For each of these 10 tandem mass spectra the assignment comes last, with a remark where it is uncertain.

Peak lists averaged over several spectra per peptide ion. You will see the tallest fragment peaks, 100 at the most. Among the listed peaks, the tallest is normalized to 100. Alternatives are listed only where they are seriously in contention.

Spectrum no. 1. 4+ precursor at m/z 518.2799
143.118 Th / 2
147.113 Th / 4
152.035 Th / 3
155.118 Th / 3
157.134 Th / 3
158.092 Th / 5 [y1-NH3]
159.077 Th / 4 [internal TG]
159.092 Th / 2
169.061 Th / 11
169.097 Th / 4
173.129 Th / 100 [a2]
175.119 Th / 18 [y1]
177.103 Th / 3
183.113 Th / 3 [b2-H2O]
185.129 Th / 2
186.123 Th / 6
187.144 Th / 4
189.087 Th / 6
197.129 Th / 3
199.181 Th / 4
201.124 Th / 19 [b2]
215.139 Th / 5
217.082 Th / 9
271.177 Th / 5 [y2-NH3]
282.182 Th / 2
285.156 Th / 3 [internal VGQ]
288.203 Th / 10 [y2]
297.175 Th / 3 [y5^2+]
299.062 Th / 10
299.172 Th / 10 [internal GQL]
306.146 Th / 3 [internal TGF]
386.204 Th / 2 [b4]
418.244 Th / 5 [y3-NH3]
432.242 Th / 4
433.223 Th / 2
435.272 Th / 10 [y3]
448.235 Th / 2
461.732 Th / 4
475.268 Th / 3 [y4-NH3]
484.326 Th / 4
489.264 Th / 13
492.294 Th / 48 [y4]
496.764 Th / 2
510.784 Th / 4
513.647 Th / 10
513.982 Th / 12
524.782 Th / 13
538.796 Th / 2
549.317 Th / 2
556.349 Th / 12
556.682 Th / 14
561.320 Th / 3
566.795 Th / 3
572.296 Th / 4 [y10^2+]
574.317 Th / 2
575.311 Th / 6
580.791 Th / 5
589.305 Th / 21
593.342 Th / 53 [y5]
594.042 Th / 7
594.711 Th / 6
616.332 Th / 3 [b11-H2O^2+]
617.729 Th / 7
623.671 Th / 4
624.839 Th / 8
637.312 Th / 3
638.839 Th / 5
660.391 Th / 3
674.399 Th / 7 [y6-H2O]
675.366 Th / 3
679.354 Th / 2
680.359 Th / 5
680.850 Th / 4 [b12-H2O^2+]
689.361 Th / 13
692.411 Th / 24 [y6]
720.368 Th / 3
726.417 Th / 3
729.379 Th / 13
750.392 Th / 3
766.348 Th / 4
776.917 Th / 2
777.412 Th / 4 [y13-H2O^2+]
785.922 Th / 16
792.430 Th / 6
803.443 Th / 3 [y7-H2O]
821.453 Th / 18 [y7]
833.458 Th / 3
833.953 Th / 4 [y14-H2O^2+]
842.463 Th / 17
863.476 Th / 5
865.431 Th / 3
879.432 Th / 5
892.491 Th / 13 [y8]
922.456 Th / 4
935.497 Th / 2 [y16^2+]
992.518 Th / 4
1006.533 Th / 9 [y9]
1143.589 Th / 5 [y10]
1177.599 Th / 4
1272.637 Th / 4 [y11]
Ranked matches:
1) TVGQLLK(cm)EHNAEVTGFIR (prob. 99%)

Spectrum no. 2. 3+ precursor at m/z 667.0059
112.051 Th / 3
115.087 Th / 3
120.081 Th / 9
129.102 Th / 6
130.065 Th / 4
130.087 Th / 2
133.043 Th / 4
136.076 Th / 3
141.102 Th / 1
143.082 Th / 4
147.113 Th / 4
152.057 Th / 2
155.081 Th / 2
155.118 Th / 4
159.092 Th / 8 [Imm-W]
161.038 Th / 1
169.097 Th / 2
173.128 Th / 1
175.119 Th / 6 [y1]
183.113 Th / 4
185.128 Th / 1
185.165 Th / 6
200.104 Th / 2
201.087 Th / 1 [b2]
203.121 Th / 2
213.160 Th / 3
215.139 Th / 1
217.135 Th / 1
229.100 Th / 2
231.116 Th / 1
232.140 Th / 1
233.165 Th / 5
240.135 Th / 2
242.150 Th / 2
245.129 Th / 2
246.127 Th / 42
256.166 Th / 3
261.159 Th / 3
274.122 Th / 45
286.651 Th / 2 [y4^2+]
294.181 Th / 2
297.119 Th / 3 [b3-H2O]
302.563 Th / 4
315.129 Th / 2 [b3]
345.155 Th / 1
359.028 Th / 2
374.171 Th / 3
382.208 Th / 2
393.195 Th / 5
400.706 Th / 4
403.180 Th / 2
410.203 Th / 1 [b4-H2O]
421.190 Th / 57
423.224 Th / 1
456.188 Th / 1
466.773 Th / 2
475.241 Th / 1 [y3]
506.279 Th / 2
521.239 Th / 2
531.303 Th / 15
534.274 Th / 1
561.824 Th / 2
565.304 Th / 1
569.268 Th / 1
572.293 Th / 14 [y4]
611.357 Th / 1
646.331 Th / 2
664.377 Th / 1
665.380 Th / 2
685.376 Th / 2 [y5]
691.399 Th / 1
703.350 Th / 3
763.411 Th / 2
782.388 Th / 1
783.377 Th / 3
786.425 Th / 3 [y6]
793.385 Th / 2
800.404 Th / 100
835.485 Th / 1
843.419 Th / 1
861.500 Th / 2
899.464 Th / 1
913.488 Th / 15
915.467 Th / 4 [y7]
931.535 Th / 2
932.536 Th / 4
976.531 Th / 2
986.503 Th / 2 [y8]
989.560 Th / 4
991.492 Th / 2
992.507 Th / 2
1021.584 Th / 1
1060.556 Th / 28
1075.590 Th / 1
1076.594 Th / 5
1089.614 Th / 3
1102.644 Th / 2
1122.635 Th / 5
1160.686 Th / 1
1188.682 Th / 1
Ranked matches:
1) EANLLQTGWAETLPNWR (prob. 90%)

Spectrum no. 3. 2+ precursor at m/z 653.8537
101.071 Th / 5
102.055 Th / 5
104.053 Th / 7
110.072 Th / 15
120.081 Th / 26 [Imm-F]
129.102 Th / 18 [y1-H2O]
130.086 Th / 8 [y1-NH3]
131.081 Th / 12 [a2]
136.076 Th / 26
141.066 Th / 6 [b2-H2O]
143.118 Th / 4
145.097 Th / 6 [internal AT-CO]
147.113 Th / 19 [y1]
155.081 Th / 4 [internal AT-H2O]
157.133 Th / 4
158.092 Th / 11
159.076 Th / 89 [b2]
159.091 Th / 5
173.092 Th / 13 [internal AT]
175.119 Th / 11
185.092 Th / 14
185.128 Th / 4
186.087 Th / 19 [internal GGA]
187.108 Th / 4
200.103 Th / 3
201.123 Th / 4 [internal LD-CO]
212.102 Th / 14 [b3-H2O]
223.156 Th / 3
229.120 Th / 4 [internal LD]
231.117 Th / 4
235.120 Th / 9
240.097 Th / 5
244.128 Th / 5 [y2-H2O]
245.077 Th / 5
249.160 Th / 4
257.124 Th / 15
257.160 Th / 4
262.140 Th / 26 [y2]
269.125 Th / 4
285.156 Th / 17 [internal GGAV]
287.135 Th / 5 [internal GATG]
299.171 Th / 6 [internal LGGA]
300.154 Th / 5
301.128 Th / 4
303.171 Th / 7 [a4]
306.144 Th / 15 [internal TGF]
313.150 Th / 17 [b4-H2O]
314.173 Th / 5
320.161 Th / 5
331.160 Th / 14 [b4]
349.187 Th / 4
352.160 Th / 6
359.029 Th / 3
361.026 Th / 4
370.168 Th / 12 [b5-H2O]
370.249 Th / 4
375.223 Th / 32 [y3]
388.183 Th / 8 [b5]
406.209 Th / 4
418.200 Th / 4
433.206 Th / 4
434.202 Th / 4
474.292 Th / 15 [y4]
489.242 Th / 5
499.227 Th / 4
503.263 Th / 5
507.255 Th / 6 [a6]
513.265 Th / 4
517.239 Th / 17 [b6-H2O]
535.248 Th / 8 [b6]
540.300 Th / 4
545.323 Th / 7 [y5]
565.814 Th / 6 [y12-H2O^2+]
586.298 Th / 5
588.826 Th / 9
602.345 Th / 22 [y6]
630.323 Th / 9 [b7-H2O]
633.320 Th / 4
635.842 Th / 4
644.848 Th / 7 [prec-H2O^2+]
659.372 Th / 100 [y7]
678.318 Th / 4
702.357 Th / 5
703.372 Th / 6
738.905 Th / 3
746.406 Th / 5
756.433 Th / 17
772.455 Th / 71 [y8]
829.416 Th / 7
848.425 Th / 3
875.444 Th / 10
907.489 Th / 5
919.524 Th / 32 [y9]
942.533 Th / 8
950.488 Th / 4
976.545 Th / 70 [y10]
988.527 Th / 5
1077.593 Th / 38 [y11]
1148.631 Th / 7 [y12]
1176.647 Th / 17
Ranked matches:
1) TGATGFLGGAVLDK (prob. 99%)

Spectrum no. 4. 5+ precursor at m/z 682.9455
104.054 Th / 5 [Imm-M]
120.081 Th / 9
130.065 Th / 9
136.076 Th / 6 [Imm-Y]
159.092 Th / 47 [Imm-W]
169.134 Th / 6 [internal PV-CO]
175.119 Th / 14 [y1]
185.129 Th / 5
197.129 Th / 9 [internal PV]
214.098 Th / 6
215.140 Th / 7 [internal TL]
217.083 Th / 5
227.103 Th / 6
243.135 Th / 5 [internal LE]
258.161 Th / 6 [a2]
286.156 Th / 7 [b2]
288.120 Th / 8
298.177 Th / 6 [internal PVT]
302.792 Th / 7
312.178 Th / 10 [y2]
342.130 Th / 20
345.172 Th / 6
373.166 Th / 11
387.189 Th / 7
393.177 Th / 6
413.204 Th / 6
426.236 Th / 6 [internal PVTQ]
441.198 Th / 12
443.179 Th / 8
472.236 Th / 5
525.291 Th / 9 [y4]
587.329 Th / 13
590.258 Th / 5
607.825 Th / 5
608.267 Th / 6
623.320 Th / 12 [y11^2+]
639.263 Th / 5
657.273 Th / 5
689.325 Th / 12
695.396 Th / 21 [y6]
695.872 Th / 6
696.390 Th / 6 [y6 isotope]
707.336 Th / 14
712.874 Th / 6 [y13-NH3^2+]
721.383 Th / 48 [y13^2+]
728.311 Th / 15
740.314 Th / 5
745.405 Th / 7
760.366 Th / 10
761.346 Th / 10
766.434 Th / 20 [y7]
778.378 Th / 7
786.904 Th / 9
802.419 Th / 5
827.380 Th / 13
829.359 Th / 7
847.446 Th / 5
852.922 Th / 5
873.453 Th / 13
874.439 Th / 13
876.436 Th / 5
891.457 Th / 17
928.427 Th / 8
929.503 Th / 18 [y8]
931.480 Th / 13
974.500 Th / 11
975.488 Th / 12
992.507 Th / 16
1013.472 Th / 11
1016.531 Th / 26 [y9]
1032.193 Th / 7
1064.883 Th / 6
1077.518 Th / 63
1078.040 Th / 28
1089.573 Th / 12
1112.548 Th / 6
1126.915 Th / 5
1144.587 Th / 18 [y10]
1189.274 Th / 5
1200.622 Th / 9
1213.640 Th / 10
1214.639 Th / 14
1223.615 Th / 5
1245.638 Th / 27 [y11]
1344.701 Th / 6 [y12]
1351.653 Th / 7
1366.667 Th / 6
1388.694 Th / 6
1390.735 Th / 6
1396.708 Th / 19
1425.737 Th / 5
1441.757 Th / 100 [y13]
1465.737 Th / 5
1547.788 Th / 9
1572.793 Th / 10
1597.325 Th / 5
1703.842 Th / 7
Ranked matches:
1) WVSTLPAHVNINTLEM(ox)M(ox)PVTQSYAGLNVHR (prob. 40%)
2) WVSTLPAH(ox)VNINTLEM(ox)MPVTQSYAGLNVHR (prob. 35%)
3) W(ox)VSTLPAHVNINTLEM(ox)MPVTQSYAGLNVHR (prob. 10%)
The fragments leave the site open.

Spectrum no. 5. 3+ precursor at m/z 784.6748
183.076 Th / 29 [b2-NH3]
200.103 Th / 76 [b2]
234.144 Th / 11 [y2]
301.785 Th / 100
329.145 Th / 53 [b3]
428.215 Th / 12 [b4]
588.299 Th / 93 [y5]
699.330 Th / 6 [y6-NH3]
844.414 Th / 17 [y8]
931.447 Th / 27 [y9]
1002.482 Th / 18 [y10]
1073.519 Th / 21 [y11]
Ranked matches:
1) AQEVT(ph)ADNNQQAASGAQPEQSK (prob. 90%)

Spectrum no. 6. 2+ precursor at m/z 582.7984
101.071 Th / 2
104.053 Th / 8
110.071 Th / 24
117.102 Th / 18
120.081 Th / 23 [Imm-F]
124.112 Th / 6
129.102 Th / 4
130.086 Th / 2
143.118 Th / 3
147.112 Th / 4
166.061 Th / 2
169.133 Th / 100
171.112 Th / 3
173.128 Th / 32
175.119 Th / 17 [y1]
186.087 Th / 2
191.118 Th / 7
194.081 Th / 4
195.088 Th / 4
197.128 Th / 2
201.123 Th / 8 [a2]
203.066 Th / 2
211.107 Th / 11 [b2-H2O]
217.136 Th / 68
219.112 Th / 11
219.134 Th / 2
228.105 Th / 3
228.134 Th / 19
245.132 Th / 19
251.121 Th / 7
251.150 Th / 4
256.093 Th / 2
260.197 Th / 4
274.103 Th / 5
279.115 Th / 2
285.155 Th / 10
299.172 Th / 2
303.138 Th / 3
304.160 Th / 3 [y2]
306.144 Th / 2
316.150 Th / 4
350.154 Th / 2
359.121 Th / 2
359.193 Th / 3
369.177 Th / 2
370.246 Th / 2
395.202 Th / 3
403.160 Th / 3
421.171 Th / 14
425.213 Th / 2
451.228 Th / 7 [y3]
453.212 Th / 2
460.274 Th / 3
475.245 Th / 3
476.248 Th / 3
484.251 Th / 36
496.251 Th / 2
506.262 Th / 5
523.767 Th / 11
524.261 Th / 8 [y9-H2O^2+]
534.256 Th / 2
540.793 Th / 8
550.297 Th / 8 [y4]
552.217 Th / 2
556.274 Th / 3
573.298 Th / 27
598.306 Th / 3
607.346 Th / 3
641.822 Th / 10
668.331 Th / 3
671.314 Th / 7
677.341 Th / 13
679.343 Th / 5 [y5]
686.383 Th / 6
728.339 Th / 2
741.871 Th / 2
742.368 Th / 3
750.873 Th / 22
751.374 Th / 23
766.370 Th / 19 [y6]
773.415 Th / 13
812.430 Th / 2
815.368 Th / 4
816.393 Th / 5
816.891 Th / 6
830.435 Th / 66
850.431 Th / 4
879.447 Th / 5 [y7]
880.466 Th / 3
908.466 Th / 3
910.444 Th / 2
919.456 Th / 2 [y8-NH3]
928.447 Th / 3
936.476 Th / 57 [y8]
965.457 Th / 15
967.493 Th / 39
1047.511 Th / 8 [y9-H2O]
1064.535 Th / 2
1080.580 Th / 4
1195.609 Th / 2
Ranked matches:
1) VQ(deam)GLSEVFER (prob. 99%)

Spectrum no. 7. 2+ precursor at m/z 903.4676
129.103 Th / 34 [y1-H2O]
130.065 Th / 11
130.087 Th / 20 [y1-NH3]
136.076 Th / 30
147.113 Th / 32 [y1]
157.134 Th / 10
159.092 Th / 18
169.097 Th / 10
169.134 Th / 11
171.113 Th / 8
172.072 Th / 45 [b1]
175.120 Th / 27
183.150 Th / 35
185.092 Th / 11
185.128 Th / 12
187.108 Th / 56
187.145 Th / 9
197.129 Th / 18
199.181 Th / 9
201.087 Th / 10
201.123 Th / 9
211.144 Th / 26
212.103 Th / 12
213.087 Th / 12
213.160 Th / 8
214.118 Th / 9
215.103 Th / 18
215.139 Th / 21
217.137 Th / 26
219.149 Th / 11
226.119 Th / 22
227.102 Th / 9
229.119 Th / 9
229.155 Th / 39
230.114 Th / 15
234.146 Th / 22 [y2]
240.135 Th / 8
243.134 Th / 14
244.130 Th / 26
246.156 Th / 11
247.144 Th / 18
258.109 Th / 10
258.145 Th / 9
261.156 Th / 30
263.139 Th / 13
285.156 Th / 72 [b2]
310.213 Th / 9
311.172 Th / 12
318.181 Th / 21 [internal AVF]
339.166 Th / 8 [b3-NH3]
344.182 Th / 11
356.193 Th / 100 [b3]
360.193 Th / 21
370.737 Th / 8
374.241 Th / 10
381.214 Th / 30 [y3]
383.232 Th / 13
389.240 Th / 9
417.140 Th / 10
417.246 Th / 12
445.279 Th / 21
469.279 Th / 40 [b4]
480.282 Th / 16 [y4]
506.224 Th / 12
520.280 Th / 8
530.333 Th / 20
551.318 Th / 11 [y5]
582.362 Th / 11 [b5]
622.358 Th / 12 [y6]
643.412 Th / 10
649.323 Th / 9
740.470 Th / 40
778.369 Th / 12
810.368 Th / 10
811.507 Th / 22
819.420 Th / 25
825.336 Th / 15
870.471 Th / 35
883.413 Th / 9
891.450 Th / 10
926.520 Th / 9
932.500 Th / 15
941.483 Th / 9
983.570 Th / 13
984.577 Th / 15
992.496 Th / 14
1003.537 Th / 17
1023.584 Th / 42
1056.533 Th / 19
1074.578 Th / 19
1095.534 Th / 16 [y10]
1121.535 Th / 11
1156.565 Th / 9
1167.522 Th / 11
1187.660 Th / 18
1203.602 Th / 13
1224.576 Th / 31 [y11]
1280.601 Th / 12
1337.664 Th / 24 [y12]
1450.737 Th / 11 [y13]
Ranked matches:
1) (carb)-QLALIEDETQAAVFSK (prob. 99%)

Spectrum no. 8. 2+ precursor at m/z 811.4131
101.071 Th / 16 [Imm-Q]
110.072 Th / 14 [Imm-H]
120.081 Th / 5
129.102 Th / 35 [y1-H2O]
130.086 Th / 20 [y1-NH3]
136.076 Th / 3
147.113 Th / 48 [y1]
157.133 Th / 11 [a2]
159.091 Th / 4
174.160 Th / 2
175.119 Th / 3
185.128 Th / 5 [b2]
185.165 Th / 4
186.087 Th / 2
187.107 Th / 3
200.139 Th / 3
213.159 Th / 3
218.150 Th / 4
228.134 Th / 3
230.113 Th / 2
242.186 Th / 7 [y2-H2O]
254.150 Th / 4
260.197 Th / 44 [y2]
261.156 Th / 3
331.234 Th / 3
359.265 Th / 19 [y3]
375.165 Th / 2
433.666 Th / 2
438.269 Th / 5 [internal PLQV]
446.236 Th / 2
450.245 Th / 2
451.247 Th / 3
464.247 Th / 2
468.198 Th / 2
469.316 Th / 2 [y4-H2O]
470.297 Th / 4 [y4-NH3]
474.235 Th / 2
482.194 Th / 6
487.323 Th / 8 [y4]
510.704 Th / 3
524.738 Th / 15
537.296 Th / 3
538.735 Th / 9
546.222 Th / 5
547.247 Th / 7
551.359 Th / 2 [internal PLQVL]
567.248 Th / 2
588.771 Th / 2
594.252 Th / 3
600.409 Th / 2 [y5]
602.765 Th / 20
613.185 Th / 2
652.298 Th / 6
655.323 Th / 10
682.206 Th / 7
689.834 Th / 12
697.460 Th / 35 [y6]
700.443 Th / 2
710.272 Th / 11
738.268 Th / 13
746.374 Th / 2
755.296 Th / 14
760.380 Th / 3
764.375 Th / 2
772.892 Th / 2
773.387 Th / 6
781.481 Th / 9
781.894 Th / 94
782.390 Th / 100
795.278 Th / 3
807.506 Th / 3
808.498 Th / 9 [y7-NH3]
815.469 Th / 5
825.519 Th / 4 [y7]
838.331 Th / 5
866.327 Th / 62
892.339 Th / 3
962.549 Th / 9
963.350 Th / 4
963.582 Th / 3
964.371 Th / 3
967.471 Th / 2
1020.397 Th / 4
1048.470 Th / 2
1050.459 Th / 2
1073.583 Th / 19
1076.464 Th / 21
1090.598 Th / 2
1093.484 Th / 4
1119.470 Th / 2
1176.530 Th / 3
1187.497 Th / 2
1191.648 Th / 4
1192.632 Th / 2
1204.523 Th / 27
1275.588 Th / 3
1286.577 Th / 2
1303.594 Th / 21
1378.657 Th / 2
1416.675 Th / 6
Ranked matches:
1) ALC(cam)PDCHQPLQVLK (prob. 99%)

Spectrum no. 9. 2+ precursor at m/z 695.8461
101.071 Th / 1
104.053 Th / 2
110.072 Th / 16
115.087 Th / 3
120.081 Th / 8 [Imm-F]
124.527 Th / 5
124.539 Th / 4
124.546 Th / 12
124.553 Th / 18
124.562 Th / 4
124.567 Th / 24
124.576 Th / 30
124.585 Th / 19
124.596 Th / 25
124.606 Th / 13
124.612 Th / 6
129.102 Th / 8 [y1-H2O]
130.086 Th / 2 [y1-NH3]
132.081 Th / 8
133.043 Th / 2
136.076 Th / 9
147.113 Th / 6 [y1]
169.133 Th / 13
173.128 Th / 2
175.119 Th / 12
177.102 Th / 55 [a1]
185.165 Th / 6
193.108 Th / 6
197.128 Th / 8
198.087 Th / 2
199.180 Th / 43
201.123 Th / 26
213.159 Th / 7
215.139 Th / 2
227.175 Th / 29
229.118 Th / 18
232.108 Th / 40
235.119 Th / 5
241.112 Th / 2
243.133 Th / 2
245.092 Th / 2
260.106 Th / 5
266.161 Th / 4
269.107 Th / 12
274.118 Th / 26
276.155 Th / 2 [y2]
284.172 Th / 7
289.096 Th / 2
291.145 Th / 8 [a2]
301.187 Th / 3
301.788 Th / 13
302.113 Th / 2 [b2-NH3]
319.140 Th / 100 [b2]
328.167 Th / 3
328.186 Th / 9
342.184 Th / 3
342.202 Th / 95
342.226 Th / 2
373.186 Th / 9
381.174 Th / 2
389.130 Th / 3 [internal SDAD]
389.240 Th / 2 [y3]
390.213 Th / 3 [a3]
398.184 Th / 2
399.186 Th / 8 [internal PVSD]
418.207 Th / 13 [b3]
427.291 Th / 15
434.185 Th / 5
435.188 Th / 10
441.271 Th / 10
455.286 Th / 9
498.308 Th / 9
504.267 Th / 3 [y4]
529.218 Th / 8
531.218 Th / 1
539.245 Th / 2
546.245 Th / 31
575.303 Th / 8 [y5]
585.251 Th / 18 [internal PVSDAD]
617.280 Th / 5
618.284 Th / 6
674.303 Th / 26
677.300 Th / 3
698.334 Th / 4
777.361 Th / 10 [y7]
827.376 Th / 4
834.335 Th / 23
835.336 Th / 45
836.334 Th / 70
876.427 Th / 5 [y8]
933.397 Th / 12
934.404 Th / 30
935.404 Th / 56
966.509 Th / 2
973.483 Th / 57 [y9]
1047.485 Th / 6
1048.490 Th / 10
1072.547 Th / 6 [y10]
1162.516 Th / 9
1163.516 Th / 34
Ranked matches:
1) (cam)-FNVPVSDADIEK (prob. 99%)

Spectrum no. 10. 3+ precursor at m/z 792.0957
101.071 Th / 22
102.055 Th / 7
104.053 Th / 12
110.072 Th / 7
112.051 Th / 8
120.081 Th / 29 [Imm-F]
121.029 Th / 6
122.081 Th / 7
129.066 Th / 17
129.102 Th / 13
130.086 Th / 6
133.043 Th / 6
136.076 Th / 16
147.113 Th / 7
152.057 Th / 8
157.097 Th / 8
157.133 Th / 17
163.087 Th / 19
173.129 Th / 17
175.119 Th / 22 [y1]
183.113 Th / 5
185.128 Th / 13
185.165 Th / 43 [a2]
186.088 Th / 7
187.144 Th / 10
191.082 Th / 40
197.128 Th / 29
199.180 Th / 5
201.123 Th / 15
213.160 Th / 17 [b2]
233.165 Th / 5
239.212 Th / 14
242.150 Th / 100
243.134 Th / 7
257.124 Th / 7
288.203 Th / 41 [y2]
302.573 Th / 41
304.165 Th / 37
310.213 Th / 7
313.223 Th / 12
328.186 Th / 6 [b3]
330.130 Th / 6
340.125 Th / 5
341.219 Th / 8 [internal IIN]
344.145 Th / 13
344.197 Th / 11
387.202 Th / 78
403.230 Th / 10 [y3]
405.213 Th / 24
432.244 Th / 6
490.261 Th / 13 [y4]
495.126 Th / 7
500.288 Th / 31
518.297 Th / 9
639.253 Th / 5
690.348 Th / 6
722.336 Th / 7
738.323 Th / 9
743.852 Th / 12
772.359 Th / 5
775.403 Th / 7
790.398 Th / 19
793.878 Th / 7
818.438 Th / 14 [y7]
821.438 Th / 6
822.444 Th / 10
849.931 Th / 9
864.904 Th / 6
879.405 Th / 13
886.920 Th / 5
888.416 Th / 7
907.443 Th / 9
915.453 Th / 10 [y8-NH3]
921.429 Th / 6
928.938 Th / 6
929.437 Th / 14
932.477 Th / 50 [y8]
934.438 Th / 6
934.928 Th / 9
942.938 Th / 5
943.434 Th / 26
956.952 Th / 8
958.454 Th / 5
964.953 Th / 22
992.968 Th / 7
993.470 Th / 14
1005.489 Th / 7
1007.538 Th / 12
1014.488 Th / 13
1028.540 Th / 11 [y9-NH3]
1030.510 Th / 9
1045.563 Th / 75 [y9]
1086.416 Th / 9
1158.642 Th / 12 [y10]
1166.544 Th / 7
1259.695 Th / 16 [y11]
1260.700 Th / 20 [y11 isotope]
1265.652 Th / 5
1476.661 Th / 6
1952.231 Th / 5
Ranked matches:
1) VIDGADGARFITIINNTLSDIR (prob. 99%)

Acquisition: Origin (species): Escherichia coli. The technique used to fragment the peptides was HCD.